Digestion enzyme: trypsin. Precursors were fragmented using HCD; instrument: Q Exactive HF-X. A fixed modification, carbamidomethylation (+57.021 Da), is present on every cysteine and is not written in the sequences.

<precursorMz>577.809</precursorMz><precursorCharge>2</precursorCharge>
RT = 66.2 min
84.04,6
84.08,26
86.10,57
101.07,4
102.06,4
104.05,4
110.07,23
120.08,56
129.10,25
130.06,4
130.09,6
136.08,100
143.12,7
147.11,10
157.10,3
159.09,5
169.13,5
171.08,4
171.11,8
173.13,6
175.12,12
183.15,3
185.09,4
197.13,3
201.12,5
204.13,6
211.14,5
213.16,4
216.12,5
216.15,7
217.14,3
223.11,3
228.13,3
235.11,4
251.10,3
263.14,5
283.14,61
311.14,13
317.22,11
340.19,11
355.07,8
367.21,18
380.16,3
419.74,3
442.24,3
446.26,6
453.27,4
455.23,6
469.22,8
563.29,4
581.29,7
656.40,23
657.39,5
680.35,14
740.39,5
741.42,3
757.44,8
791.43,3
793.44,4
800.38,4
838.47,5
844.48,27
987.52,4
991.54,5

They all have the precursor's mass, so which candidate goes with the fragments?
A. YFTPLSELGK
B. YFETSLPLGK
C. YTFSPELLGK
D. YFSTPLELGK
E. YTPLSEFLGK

D.

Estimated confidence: 0.99
Fragment annotation:
m/z 84.04: imm E-18
m/z 84.08: imm K-17
m/z 86.10: imm L/I
m/z 102.06: imm E
m/z 120.08: imm F
m/z 129.10: y1-18
m/z 130.09: y1-17
m/z 136.08: imm Y
m/z 143.12: internal-LG-28
m/z 147.11: y1
m/z 171.11: internal-LG
m/z 183.15: internal-PL-28
m/z 204.13: y2
m/z 211.14: internal-PL
m/z 235.11: internal-FS
m/z 283.14: a2
m/z 311.14: b2
m/z 317.22: y3
m/z 340.19: internal-PLE
m/z 380.16: b3-18
m/z 446.26: y4
m/z 453.27: internal-PLEL
m/z 656.40: y6
m/z 757.44: y7
m/z 844.48: y8
m/z 991.54: y9